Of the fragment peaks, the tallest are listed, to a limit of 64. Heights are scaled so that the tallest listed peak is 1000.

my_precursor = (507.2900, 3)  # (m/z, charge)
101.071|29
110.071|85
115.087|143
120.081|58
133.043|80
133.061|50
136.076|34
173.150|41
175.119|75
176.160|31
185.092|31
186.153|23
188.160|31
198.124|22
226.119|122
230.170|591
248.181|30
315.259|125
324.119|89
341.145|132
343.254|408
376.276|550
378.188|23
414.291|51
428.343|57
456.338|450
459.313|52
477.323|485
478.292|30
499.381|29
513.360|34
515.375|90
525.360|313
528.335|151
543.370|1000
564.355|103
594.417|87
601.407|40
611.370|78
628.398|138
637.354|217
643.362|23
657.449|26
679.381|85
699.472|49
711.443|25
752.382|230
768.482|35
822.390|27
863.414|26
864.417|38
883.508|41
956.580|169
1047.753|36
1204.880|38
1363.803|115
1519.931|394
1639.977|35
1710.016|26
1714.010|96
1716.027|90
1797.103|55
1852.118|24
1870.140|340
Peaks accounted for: b3 at 543.370, cleaved tag at 230.170, y1 at 376.276, y2 at 477.323, b2 at 456.338, b1 at 343.254, b3-H2O at 525.360, y4 at 752.382, y3 at 637.354, int PQD at 341.145, a1 at 315.259, int PQ at 226.119, a3 at 515.375, C(cam) immonium at 133.043, a2 at 428.343, y2-H2O at 459.313, b6 at 883.508, b5 at 768.482, int SP at 185.092, Q immonium at 101.071, y5-NH3 at 863.414, int PQ-CO at 198.124
Candidate: [+229.1629]-LISPQDC[+57.0215]TK[+229.1629] (prob. 0.99)
Mods: a TMT 6/10/11-plex tag on the N-terminus, carbamidomethylation on C7 and a TMT 6/10/11-plex tag on K9; Molecular formula: C60[13C]8H116N14[15N]2O20S; Calculated monoisotopic mass: 1518.8482 Da; Matched intensity: 62%; Bonds covered: 7 of 8; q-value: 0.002; Protein's organism: Homo sapiens; Stretches of unproven order: P4-Q5

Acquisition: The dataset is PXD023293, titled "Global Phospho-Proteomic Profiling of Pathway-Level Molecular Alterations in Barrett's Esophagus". Organism: Homo sapiens. Recorded for this sample: material: esophageal biopsy; multiplexed: Barrett's esophagus, paired adjacent normal and non-Barrett's control biopsies. Digestion: trypsin. Instrument used: Q Exactive HF-X. Peaks come from MaxQuant's processed lists, in which most multiply charged fragments are given as 1+.